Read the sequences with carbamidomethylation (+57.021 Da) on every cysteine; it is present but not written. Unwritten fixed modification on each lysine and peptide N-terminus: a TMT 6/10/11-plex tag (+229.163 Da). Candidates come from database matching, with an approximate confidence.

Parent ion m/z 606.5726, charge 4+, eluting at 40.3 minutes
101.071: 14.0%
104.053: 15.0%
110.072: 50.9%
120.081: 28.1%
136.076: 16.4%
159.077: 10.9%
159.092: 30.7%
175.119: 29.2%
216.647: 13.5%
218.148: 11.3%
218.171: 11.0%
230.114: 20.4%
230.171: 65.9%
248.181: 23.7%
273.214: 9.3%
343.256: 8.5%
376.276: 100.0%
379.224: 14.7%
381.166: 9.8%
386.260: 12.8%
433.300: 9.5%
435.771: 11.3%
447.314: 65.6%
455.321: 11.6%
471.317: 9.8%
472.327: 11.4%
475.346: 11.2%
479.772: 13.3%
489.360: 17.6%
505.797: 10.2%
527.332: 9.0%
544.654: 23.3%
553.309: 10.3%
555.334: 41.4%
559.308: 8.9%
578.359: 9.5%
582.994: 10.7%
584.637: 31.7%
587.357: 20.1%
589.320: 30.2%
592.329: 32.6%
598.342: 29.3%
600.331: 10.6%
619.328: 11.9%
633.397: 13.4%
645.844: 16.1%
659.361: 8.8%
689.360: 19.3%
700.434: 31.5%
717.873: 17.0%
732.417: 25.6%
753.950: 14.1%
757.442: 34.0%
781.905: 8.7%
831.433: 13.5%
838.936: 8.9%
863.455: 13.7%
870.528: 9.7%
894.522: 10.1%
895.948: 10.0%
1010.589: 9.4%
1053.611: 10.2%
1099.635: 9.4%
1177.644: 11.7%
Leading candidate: RPDNFVFGQSGAGNNWAK
Match confidence: 99%
PTMs: only the fixed ones
Calculated monoisotopic mass: 2422.2548 Da
Error: +2.7 ppm
Matched intensity: 37%
Backbone bonds with an ion: 11 of 17
Measured neutral mass: 2422.261 Da
Stretches of unproven order: R1-D3, N4-V6, G8-Q9, A12-G13
Ion assignments:
101.071 immonium Q
120.081 immonium F
159.092 immonium W
230.171 intact tag
376.276 y1+
447.314 y2+
455.321 a2+
479.772 b6++
553.309 b7++
598.342 b3+
633.397 y3+
645.844 b9++
689.360 b10++
717.873 b11++
781.905 b13++
838.936 b14++
895.948 b15++

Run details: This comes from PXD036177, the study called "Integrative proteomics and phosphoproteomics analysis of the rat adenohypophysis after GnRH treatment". Organism of origin: Rattus norvegicus. The sample: material: adenohypophysis; multiplexed conditions: negative control and GnRH (gonadorelin) treated. Digestion was done with trypsin. Run on Q Exactive HF, fragmented with HCD.